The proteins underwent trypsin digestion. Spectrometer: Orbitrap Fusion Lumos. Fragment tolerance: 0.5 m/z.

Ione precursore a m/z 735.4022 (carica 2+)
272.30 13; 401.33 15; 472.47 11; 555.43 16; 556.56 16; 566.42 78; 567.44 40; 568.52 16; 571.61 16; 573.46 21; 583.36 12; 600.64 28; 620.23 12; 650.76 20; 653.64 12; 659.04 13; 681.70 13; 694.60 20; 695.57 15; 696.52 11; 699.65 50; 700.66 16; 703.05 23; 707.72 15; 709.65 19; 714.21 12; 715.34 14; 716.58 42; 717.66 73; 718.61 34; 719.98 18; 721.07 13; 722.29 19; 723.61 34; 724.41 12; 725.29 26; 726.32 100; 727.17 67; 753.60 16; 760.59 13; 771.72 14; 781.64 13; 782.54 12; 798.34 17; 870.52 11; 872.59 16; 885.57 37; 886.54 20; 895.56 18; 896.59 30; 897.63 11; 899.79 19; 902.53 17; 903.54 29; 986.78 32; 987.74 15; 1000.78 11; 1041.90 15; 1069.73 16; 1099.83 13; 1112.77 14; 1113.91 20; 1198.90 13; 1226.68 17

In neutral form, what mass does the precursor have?
Applying (m/z − 1.00728) × 2 yields 1468.790 Da.

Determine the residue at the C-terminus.
Lysine, i.e. K.

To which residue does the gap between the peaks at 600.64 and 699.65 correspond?
The interval measures 99.01 and matches valine (V), residue mass 99.07.

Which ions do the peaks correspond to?
y4 472.47; y5 +Q 600.64; y6 +V 699.65; y8 +TV 899.79; y9 +S 986.78; y10 +L 1099.83; y11 +V 1198.90; b3 +AAE 272.30; b6 +VLS 571.61; b8 +TV 771.72; b9 +V 870.52; b11 +QN 1112.77; b12 +N 1226.68; y7-NH3 781.64; b8-H2O 753.60; precursor-H2O 2+ 726.32; y6 M+1 700.66; y9 M+1 987.74

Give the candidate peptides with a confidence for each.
{"AAEVLSTVVQNNPK": 0.99}